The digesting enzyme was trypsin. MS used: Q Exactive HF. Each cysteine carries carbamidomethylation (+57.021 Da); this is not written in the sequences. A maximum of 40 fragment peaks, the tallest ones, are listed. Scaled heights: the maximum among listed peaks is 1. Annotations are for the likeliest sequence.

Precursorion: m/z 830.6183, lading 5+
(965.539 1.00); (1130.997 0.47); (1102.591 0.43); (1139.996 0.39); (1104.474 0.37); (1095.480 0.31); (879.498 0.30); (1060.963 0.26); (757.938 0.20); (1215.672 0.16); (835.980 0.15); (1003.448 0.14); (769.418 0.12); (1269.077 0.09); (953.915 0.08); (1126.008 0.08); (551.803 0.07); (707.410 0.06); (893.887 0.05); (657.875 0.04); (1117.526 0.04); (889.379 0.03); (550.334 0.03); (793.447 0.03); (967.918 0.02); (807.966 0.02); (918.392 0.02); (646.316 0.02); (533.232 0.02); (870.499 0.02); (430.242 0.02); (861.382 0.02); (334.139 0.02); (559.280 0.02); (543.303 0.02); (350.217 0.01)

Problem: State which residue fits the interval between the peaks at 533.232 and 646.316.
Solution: The spacing of 113.084 matches leucine or isoleucine (L/I), whose residue mass is 113.084.

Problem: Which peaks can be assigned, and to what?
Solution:
  430.242 y(4)
  559.280 y(5)
  769.418 y(7)
  965.539 y(9)
  1102.591 y(10)
  551.803 y(10)²⁺
  1215.672 y(11)
  657.875 y(12)²⁺
  707.410 y(13)²⁺
  757.938 y(14)²⁺
  835.980 y(16)²⁺
  879.498 y(17)²⁺
  334.139 b(3)
  533.232 b(5)
  646.316 b(6)
  889.379 b(15)²⁺
  953.915 b(16)²⁺
  1003.448 b(17)²⁺
  1060.963 b(18)²⁺
  1104.474 b(19)²⁺
  1139.996 b(20)²⁺
  870.499 y(17)-H2O²⁺
  1095.480 b(19)-H2O²⁺
  1130.997 b(20)-H2O²⁺
  350.217 internal-VLH

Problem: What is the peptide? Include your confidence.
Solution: ADFAQLVMDYNRHESEVDSALSGVTVVLHPVPLESAPR
Estimated confidence: 99%

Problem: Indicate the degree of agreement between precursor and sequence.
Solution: Theoretical m/z 830.6200; mass error -2.1 ppm.

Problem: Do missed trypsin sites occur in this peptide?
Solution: Missed sites: 1, after R12.

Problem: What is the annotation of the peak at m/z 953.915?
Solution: m/z 953.915 = b(16)²⁺; the first 16 residues (ADFAQLVMDYNRHESE), charge 2+.

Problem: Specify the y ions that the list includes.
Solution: y4, y5, y7, y9, y10, y11, y12, y13, y14, y16 and y17.